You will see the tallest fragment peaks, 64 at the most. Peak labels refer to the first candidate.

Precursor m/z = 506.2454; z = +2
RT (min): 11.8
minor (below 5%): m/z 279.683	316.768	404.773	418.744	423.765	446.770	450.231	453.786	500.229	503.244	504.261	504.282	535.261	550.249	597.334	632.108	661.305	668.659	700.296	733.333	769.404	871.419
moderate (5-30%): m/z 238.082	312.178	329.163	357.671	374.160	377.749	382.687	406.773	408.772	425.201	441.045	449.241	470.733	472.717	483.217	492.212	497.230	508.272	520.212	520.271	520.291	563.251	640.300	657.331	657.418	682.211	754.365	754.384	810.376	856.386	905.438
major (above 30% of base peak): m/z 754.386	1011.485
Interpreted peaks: 312.178 (y2), 449.241 (y3), 470.733 (y8++), 483.217 (internal HAHH), 492.212 (b5), 503.244 (y4-NH3), 520.271 (y4), 535.261 (a6), 563.251 (b6), 640.300 (y5-NH3), 657.331 (y5), 754.386 (y6), 1011.485 (p)
Rank 1: AADPHAHHR - near certain, 99%
PTMs: none
Mass error: -3.2 ppm
Share of listed intensity explained: 52%
Bond coverage: 6 of 8
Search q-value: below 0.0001
Protein: Copper resistance protein B (CCNA_01016, A0A0H3C699)
Location: 25-33
Organism: Caulobacter vibrioides
Specificity: one end was not made by the enzyme

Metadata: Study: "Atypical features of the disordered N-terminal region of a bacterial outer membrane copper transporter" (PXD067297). The sample is from Caulobacter vibrioides NA1000. Conditions of this sample: strain: NA1000; medium: PYE. Digested with trypsin. Measured on timsTOF Pro.